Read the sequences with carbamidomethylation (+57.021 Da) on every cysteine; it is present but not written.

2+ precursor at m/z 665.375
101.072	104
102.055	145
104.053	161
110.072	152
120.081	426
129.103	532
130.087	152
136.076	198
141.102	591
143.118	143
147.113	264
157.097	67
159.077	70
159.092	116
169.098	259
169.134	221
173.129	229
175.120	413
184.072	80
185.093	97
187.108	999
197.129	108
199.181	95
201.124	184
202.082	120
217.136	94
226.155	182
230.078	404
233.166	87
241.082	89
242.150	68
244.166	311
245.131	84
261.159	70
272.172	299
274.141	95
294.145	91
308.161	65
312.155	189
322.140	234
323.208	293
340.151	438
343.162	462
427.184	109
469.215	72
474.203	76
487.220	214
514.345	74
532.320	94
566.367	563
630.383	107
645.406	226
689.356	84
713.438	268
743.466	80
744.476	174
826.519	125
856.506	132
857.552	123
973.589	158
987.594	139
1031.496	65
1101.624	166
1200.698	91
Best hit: EVDELVLQTKR
Confidence in the match: 99%
Formula: C57H100N16O20 | Calculated monoisotopic mass: 1328.7300 Da | Matched intensity: 16% | Backbone bonds with an ion: 7 of 10 | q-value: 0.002 | Specificity: one end was not made by the enzyme | Order not fixed by the main ion series: D3-E4, Q8-K10
Assigned peaks:
- y1+, 175.120
- y4+, 532.320
- y5+, 645.406
- y5++, 323.208
- y6+, 744.476
- y7+, 857.552
- y9+, 1101.624
- y10+, 1200.698
- a1+, 102.055
- a2+, 201.124
- immonium Q, 101.072

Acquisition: The sample derives from Homo sapiens. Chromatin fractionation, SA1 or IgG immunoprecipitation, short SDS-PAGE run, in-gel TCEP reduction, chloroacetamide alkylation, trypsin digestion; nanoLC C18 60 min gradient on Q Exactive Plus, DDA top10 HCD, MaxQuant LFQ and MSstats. The sample was digested using trypsin. Fragment m/z values are singly charged equivalents where a charge could be assigned, and as recorded otherwise.